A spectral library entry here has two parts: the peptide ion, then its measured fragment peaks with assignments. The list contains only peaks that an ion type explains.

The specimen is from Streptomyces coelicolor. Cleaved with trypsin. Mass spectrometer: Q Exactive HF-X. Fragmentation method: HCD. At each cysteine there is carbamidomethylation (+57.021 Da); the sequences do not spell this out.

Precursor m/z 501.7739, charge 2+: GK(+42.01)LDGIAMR
104.053	0.013 Imm-M
126.091	1.000 Imm-K(ac)-NH3
143.118	0.032 Imm-K(ac)
158.092	0.020 y_1-NH3
171.112	0.013 internal-GI
175.119	0.144 y_1
200.140	0.022 a_2
203.085	0.011 internal-AM
211.107	0.083 b_2-NH3
228.134	0.441 b_2
242.150	0.014 internal-GIA
286.140	0.024 internal-LDG
289.131	0.028 y_2-NH3
306.159	0.021 y_2
341.218	0.032 b_3
357.173	0.017 internal-DGIA
360.167	0.031 y_3-NH3
377.195	0.070 y_3
490.281	0.018 y_4
547.301	0.334 y_5
645.302	0.012 y_6-NH3
662.328	0.329 y_6
757.402	0.019 y_7-H2O
775.412	0.469 y_7
Estimated confidence: 99%

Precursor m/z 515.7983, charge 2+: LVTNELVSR
158.093	0.052 y_1-NH3
175.119	0.259 y_1
185.165	0.810 a_2
213.159	0.252 b_2
262.151	0.090 y_2
345.140	0.059 internal-TNE
361.220	0.134 y_3
474.303	0.175 y_4
603.346	0.155 y_5
717.390	0.199 y_6
801.417	0.059 y_7-NH3
818.436	1.000 y_7
917.505	0.081 y_8
Estimated confidence: 99%

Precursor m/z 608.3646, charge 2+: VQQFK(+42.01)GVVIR
101.071	0.223 Imm-Q
120.081	0.260 Imm-F
126.091	0.498 Imm-K(ac)-NH3
143.118	0.136 Imm-K(ac)
171.149	0.259 internal-VV-CO
175.119	0.416 y_1
199.144	0.103 internal-VV
200.138	0.118 a_2
211.107	0.318 b_2-NH3
228.134	0.666 b_2
256.165	0.069 internal-GVV
257.123	0.073 internal-QQ
288.202	0.116 y_2
356.191	0.138 b_3
387.270	0.213 y_3
543.360	0.666 y_5
713.468	0.407 y_6
860.534	0.626 y_7
988.597	1.000 y_8
1099.631	0.072 y_9-NH3
Estimated confidence: 99%

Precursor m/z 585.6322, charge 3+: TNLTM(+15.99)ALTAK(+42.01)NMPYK
104.053	0.140 Imm-M
126.091	1.000 Imm-K(ac)-NH3
129.102	0.577 y_1-H2O
130.086	0.158 y_1-NH3
136.076	0.332 Imm-Y
143.118	0.192 Imm-K(ac)
147.113	0.255 y_1
216.098	0.272 b_2
356.191	0.074 internal-AK(+42.01)N
407.228	0.222 y_3
538.270	0.079 y_4
652.309	0.115 y_5
822.418	0.107 y_6
893.448	0.100 y_7
994.508	0.144 y_8
Estimated confidence: 99%